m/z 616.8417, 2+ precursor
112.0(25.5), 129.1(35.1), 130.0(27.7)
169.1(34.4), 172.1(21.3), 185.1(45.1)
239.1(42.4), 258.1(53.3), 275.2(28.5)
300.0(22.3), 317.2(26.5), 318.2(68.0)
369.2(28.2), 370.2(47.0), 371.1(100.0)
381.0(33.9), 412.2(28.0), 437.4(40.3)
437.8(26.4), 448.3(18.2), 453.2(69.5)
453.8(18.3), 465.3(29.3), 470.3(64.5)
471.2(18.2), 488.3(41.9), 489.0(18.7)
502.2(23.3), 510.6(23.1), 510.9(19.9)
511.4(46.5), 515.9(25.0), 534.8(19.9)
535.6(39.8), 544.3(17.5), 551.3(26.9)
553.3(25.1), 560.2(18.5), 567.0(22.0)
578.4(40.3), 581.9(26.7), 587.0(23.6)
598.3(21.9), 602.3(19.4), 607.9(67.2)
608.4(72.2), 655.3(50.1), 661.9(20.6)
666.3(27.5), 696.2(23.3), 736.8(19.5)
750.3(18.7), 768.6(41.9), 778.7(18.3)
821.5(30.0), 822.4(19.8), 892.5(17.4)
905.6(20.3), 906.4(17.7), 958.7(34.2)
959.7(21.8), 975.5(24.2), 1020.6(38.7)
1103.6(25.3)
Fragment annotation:
* 129.1 = y1-H2O
* 185.1 = a2
* 275.2 = y2
* 412.2 = y3
* 453.2 = y7^2
* 465.3 = b4
* 510.9 = y8^2
* 578.4 = b5
* 607.9 = prec-H2O^2
* 655.3 = y5
* 768.6 = y6
* 821.5 = b7
* 822.4 = b7 M+1
* 905.6 = y7
* 958.7 = b8
* 959.7 = b8 M+1
* 1020.6 = y8
Rank 1: IVDHIKDHQK (prob. 0.99)
Mods: none
Formula: C54H89N17O16
Calculated monoisotopic mass: 1231.6673 Da
Matched intensity: 30%
Cleavages seen: 6 of 9
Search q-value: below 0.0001
Protein: Adenylate kinase (adkA, A9A5A0)
Protein's organism: Nitrosopumilus maritimus
Neutral mass: 1231.669 Da
Residues whose order the peaks leave open: I1-V2, K6-D7, Q9-K10

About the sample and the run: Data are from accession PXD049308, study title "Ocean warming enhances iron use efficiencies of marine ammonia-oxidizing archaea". The sample derives from Nitrosopumilus maritimus SCM1. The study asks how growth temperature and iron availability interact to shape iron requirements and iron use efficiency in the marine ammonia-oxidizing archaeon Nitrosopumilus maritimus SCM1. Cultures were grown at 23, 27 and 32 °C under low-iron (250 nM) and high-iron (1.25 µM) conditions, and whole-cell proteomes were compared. Digested with trypsin. Which instrument? Orbitrap Fusion. Fragments were measured at unit resolution, so match them within 0.5 m/z.